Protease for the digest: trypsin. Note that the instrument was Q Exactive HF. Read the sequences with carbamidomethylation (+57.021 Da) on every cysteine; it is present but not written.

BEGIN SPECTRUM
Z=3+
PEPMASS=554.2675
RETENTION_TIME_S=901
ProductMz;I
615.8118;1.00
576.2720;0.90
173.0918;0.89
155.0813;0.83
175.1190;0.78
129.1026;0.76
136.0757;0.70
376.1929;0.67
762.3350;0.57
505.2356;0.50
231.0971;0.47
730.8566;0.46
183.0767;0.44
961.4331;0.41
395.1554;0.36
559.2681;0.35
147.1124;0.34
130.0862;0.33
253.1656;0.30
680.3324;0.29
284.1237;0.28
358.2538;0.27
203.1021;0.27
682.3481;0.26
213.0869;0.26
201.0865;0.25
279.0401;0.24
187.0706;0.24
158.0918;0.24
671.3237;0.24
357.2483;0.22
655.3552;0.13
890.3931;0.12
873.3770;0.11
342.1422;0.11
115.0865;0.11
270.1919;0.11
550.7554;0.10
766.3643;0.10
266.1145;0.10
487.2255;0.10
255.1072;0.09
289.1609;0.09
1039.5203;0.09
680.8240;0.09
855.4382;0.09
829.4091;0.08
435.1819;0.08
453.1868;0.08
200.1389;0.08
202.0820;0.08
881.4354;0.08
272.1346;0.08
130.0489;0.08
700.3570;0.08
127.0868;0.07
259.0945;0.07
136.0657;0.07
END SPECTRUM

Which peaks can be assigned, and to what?
y1 (175.1190), y2 (289.1609), y3 (376.1929), y4 (505.2356), y5 (576.2720), y7 (762.3350), y8 (890.3931), y9 (961.4331), y10++ (559.2681), y11++ (615.8118), y12++ (680.3324), y13++ (730.8566), b2 (201.0865), b6 (700.3570), y1-NH3 (158.0918), y2-NH3 (272.1346), y4-H2O (487.2255), y10-NH3++ (550.7554), y12-H2O++ (671.3237), b2-H2O (183.0767), b3-H2O (284.1237), b6-H2O (682.3481), a2 (173.0918), internal GE (187.0706), internal SN (202.0820), internal TE-CO (203.1021), internal TE-H2O (213.0869), internal TE (231.0971), internal LR (270.1919)

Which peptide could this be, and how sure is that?
EATELRAQGEAESNR
Posterior probability: 99%

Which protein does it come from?
Protein HflC (SAMN04488557_2655, A0A1I7NPX8, Hyphomicrobium facile), residues 190 to 204; it is shared, with other genes numbering 1.

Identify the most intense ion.
The peak at m/z 615.8118 belongs to y11++, i.e. the last 11 residues (LRAQGEAESNR), charge 2+.